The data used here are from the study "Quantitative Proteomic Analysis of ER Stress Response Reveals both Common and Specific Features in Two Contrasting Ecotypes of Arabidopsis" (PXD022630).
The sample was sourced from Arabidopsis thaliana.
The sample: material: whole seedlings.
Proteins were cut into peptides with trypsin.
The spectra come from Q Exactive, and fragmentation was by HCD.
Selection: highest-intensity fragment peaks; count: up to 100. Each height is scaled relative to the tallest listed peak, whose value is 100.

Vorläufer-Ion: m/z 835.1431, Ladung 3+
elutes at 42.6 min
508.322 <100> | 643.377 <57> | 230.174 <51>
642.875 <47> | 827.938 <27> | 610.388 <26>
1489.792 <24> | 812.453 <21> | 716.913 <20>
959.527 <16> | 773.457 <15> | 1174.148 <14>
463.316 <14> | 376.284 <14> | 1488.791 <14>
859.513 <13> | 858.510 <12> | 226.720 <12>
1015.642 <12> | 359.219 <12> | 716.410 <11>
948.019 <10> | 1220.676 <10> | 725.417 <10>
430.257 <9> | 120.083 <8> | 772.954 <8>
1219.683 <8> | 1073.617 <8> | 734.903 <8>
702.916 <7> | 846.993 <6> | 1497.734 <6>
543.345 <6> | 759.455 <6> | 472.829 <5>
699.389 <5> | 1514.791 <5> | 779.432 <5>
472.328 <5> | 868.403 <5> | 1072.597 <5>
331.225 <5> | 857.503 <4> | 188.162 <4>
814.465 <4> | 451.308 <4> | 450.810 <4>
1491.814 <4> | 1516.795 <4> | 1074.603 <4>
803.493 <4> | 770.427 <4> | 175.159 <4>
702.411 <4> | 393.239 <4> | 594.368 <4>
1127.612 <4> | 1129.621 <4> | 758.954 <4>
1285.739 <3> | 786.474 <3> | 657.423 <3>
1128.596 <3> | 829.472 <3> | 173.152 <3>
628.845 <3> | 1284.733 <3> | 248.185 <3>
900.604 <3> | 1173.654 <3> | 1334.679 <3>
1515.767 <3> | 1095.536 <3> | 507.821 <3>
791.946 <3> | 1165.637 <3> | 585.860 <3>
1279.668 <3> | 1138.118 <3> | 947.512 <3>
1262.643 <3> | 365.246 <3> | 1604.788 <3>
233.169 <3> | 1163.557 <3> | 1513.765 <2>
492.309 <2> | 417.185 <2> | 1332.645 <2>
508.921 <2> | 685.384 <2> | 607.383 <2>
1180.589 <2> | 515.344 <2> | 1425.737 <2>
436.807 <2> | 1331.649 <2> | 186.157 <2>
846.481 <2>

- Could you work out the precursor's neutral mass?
  Evaluating 3 × (m/z − 1.00728) gives 2502.407 Da.

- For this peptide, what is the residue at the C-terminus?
  Lysine, written K.

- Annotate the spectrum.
  b5++: 508.322
b8++ iso1: 643.377
tag ion: 230.174
b8++: 642.875
y3: 610.388
y11 iso1: 1489.792
y5: 812.453
y6: 959.527
b10++ iso1: 773.457
y2: 463.316
y1: 376.284
y11: 1488.791
b5: 1015.642
b1: 359.219
b9++: 716.410
y8 iso1: 1220.676
y4: 725.417
b2: 430.257
imm F: 120.083
b10++: 772.954
y8: 1219.683
b3: 543.345
y7: 1072.597
a1: 331.225
b4++ iso1: 451.308
b4++: 450.810
b8 iso1: 1285.739
internal ALK(tmt)D: 657.423
precursor-NH3+++: 829.472
b8: 1284.733
b4: 900.604
b13++: 947.512
internal PGDF: 417.185
a3: 515.344
b11++: 846.481

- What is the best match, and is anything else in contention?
  (tmt)-EALK(tmt)DPGDFLFSDFSK(tmt) (confidence 99%)